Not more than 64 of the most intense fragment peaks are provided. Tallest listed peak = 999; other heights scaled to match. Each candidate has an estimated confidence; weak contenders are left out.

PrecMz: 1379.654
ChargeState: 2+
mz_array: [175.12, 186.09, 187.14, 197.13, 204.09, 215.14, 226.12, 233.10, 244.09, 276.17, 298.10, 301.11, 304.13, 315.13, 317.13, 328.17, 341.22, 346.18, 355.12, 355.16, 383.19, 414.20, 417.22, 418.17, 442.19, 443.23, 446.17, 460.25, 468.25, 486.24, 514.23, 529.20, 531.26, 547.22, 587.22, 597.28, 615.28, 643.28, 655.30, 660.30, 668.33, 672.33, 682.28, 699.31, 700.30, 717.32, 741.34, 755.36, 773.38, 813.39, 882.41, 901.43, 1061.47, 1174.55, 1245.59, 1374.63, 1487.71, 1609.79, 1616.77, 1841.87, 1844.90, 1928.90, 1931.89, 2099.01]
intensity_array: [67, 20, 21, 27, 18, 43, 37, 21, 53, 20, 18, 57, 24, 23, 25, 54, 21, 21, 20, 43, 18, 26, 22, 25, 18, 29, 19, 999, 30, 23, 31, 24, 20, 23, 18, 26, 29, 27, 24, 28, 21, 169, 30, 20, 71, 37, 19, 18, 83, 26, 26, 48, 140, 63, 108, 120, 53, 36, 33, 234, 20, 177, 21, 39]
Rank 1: ITMANEGISPQEIEALC(+57.02)QTPDPSTR 99%
Modifications: carbamidomethylation on C17
Molecular formula: C114H188N32O43S2
Calculated mass: 2757.2949 Da
Matched intensity: 89%
Cleavages seen: 20 of 24
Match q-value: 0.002
Precursor neutral mass: 2757.293 Da
Ions assigned: 175.12 y1; 186.09 AN internal; 187.14 a2; 197.13 b2-18; 215.14 b2; 226.12 PQ internal; 233.10 TM internal; 244.09 NE internal; 276.17 y2; 301.11 NEG internal; 304.13 TMA internal; 315.13 ANE internal; 317.13 MAN internal; 328.17 b3-18; 346.18 b3; 355.16 PQE internal; 414.20 NEGI internal; 417.22 b4; 418.17 TMAN internal; 442.19 SPQE internal; 443.23 y4-17; 446.17 MANE internal; 460.25 y4; 514.23 b5-17; 531.26 b5; 643.28 b6-17; 655.30 y6-17; 660.30 b6; 668.33 PQEIEA internal; 672.33 y6; 699.31 b7-18; 700.30 b7-17; 717.32 b7; 755.36 y7-18; 773.38 y7; 813.39 b8-17; 901.43 y8; 1061.47 y9; 1174.55 y10; 1245.59 y11; 1374.63 y12; 1487.71 y13; 1616.77 y14; 1841.87 y16; 1928.90 y17; 2099.01 y19

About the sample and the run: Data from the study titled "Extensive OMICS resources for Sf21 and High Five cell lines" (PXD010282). The study's record names Spodoptera frugiperda and Trichoplusia ni. Recorded for this sample: strain: Sf21; material: cells; extract: tryptic peptides, high pH reversed-phase prefractionated; method: MaxQuant Andromeda peak list, HCD FTMS. Digestion protease: trypsin. Where isotope peaks gave a fragment's charge, it was converted to its singly charged m/z.